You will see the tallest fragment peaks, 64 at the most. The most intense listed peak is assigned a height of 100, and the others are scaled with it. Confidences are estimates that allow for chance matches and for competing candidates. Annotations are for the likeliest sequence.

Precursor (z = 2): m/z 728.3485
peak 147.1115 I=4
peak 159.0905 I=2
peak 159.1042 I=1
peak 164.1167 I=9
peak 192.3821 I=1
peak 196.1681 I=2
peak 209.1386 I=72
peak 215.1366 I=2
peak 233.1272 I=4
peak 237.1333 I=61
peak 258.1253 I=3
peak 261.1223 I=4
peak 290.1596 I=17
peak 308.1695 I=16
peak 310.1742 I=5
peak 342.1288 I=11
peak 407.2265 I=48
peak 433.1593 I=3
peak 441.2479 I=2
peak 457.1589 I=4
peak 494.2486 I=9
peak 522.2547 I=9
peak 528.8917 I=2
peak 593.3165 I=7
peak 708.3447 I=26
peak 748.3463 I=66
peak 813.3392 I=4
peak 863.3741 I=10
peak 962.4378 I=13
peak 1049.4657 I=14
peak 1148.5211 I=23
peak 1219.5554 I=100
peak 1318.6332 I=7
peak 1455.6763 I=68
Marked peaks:
147.1115: y1 +K
310.1742: y2 +Y
407.2265: y3 +P
522.2547: y4 +D
748.3463: y6 +PE
863.3741: y7 +D
962.4378: y8 +V
1148.5211: y9 +W
1219.5554: y10 +A
1318.6332: y11 +V
237.1333: b2 +HV
308.1695: b3 +A
494.2486: b4 +W
593.3165: b5 +V
708.3447: b6 +D
1049.4657: b9 +PED
290.1596: b3-H2O
209.1386: a2
1455.6763: precursor
233.1272: int PY-CO
261.1223: int PY
342.1288: int DPE
159.0905: Imm-W
Putative peptide: HVAWVDPEDPYK
Conf.: firm, 99%
Chemical formula: C68H94N16O20
Monoisotopic mass: 1454.6830 Da
Share of listed intensity explained: 95%
Bonds covered: 10 of 11
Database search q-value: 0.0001
Source protein: Acetyl-CoA carboxylase 1 (ACACA, Q13085)
Location: 1735-1746
Taxon: Homo sapiens
Peptide ends: one end was not made by the enzyme

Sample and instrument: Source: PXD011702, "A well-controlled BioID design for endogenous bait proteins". The sample is from Homo sapiens. The protein sample was treated with trypsin for digestion. Instrument | Q Exactive. Where isotope peaks gave a fragment's charge, it was converted to its singly charged m/z.